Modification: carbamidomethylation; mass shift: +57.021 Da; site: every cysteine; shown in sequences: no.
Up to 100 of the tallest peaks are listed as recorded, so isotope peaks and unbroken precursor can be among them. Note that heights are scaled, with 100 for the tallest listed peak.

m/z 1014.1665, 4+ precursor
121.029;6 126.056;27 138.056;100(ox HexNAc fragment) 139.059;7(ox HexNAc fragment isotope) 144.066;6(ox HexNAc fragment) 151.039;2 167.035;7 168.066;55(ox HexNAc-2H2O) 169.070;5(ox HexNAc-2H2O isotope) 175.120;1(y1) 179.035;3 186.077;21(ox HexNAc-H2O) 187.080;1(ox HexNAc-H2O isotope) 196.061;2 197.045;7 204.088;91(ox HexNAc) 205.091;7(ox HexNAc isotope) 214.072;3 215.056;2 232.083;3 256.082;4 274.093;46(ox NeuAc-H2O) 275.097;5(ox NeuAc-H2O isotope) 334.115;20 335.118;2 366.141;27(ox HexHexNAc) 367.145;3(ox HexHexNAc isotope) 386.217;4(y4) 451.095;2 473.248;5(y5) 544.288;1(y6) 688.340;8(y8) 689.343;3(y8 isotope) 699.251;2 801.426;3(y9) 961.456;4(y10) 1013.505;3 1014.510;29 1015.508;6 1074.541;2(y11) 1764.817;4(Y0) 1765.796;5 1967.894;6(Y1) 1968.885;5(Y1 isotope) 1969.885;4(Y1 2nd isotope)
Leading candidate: NSTLCDLCIGSASGPGR carrying about 2288 Da of N-glycan of unsettled composition, taking the precursor as the M+1 isotope peak (90%)
Neutral mass: 4052.637 Da

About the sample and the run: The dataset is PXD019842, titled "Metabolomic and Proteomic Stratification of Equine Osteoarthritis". Organism(s): Equus caballus. Experimental condition: material: synovial fluid; extract: native (no depletion). Digestion: trypsin. Spectra were acquired on Q Exactive.